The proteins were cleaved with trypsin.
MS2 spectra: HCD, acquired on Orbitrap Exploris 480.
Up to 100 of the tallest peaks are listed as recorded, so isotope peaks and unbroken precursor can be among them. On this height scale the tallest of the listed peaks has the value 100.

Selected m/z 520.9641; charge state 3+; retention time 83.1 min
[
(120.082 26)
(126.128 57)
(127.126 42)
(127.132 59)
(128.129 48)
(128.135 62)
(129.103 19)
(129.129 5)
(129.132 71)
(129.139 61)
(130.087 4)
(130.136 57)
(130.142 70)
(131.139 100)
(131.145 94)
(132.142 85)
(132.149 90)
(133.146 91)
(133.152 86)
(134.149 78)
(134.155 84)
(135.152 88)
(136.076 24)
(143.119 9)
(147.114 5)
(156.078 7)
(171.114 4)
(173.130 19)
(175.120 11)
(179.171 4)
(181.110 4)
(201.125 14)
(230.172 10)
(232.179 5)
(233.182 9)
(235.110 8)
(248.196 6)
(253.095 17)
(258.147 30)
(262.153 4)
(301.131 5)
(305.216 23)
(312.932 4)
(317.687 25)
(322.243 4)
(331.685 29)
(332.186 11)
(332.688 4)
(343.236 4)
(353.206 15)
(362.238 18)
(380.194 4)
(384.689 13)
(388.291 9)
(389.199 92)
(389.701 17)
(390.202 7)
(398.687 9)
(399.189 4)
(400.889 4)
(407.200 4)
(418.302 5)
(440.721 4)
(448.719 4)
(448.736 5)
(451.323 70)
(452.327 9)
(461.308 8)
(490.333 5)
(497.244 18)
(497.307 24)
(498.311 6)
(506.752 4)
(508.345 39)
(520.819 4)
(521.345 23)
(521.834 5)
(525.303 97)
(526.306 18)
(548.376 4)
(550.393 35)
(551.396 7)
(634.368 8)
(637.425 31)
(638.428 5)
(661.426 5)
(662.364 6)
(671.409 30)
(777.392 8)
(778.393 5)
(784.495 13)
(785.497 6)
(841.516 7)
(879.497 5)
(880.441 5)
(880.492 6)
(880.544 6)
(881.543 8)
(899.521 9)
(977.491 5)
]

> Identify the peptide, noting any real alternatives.
- [TMTpro]-GYHDFSVK[TMTpro] (prob. 0.99)

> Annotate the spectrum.
y(1) (451.323); y(2) (550.393); y(3) (637.425); y(4) (784.495); y(5) (899.521); b(1) (362.238); b(2) (525.303); b(3) (662.364); b(3) 2+ (331.685); b(4) (777.392); b(4) 2+ (389.199); b(4)-H2O 2+ (380.194); b(6)-H2O 2+ (497.244); a(2) (497.307); a(3) (634.368); internal FS (235.110); internal HD (253.095); internal YH (301.131); Imm-F (120.082); Imm-Y (136.076); tag ion (305.216); reporter (126.128); reporter (127.126); reporter (127.132); reporter (128.129); reporter (128.135); reporter (129.129); reporter (129.132); reporter (129.139); reporter (130.136); reporter (130.142); reporter (131.139); reporter (131.145); reporter (132.142); reporter (132.149); reporter (133.146); reporter (133.152); reporter (134.149); reporter (134.155); reporter (135.152); b(3) 2+ iso1 (332.186); b(3) 2+ iso2 (332.688); b(4) 2+ iso1 (389.701); b(4) 2+ iso2 (390.202); y(1) iso1 (452.327); a(2) iso1 (498.311); b(2) iso1 (526.306); y(2) iso1 (551.396); y(3) iso1 (638.428); b(4) iso1 (778.393); y(4) iso1 (785.497)

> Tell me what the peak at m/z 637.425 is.
The signal at m/z 637.425 corresponds to y(3), namely the last 3 residues (SVK), charge 1+.

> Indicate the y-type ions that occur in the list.
y1, y2, y3, y4 and y5.